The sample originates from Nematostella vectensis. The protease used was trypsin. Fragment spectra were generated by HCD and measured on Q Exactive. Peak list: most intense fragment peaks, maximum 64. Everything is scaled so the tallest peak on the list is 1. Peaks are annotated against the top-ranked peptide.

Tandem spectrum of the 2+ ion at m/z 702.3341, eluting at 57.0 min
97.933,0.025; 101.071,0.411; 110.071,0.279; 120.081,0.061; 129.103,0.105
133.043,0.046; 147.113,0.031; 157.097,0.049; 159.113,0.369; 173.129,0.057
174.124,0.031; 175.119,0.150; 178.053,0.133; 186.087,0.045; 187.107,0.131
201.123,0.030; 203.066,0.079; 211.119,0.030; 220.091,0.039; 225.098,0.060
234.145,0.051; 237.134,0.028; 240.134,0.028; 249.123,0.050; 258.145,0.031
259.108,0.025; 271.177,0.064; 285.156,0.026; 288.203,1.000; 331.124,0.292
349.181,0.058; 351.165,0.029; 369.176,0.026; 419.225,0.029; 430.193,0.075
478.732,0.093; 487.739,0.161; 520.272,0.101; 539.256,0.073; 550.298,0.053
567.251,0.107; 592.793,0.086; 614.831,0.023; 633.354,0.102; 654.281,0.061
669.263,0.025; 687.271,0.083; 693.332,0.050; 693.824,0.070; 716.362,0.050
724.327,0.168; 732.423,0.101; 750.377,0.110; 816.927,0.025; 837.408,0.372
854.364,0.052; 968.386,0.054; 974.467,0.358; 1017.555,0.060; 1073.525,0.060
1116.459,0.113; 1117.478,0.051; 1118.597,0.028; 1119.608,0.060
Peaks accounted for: 101.071 -> imm. Q; 110.071 -> imm. H; 120.081 -> imm. F; 175.119 -> y1; 203.066 -> b2; 225.098 -> internal HS; 237.134 -> internal VH; 271.177 -> y2-NH3; 288.203 -> y2; 331.124 -> b3; 430.193 -> b4; 478.732 -> y8-H2O++; 487.739 -> y8++; 539.256 -> a5; 550.298 -> y4; 567.251 -> b5; 592.793 -> y10-NH3++; 654.281 -> b6; 750.377 -> y6; 837.408 -> y7; 854.364 -> b8; 974.467 -> y8; 1073.525 -> y9; 1116.459 -> b10
Ranked matches:
1. SDQVHSAEFDLR: 99%
Modifications: none | Chemical formula: C59H90N18O22 | Precursor mass error: +4.2 ppm | Bond coverage: 8 of 11 | Protein match: Pyruvate dehydrogenase E1 component subunit alpha (NEMVEDRAFT_v1g233533, A7SRY1) | Taxon: Nematostella vectensis | Specificity: one end was not made by the enzyme | Residues whose order the peaks leave open: S1-D2, A7-E8, F9-D10